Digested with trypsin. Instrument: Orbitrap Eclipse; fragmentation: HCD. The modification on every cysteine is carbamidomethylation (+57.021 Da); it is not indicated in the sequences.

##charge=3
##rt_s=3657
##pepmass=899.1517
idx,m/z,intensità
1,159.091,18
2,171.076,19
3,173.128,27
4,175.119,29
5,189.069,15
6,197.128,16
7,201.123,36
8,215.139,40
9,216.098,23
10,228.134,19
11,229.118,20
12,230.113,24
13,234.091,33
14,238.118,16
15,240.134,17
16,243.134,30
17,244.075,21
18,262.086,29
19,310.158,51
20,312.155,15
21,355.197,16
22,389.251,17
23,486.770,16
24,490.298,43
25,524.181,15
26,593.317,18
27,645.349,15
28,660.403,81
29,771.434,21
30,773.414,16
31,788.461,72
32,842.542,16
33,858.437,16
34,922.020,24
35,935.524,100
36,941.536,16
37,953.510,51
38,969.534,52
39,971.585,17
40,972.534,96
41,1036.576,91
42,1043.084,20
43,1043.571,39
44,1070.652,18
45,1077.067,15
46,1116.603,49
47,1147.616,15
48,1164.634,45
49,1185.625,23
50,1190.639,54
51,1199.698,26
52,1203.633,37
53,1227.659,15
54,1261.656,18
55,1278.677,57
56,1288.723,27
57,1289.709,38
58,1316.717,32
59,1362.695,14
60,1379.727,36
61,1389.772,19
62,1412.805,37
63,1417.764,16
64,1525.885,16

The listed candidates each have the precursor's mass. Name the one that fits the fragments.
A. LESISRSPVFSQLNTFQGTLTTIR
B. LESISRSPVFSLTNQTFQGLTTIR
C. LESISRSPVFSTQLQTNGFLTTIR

Final answer: B, LESISRSPVFSLTNQTFQGLTTIR. How many b and y ions match? 9 for A, 17 for B and 8 for C.

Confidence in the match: almost certain
Interpreted peaks: 175.12: y1, 389.25: y3, 490.30: y4, 660.40: y6, 788.46: y7, 935.52: y8, 1036.58: y9, 1164.63: y10, 1278.68: y11, 1379.73: y12, 243.13: b2, 773.41: b7, 969.53: b9, 1116.60: b10, 1203.63: b11, 1316.72: b12, 1417.76: b13, 771.43: y7-NH3, 1147.62: y10-NH3, 1261.66: y11-NH3, 1362.70: y12-NH3, 953.51: y17-NH3++, 312.16: b3-H2O, 1185.63: b11-H2O, 593.32: b11-H2O++, 215.14: a2, 941.54: a9, 1288.72: a12, 1389.77: a13, 173.13: SI-CO internal, 197.13: PV internal, 201.12: SI internal, 216.10: TN internal, 230.11: QT internal
Likely co-fragmented peptide: CTFDSLETSQINVEVELKNLAGVK (3+), giving 262.09: b2, 524.18: b4, 842.54: y8, 971.59: y9, 1070.65: y10, 1199.70: y11, 1412.81: y13, 1525.89: y14